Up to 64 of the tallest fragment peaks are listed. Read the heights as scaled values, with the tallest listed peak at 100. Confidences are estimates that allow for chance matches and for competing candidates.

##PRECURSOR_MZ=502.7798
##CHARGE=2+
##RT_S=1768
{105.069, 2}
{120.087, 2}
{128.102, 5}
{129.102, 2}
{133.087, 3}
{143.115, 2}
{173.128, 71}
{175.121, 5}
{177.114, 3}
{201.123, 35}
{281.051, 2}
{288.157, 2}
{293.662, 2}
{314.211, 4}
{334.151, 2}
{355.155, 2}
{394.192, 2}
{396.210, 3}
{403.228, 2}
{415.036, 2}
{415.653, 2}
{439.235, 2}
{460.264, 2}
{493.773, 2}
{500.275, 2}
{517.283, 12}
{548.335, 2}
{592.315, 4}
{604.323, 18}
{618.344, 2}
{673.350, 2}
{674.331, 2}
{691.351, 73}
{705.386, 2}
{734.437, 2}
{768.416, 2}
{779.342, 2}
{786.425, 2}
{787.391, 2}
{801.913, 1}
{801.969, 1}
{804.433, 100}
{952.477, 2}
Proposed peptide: SILSSGWVR (prob. 99%)
Chemical formula: C45H73N13O13; Calculated mass: 1003.5451 Da; Matched intensity: 84%; Bond coverage: 6 of 8; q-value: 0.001; Source protein: Peptide-N4-(N-acetyl-beta- glucosaminyl)asparagine amidase A isoform X1 (LOC101513584, A0A1S2Z414); Location: 416-424; Organism: Cicer arietinum
Assignments: 175.121 -> y1, 460.264 -> y3, 517.283 -> y4, 604.323 -> y5, 691.351 -> y6, 804.433 -> y7, 201.123 -> b2, 314.211 -> b3, 293.662 -> y5-18^2, 673.350 -> y6-18, 674.331 -> y6-17, 786.425 -> y7-18, 173.128 -> a2, 493.773 -> prec-18^2, 288.157 -> internal-LSS

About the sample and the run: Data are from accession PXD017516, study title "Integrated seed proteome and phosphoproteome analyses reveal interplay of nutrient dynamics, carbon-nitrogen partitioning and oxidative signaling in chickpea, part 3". The sample derives from Cicer arietinum. Digested with trypsin. What were the spectra measured on? TripleTOF 6600.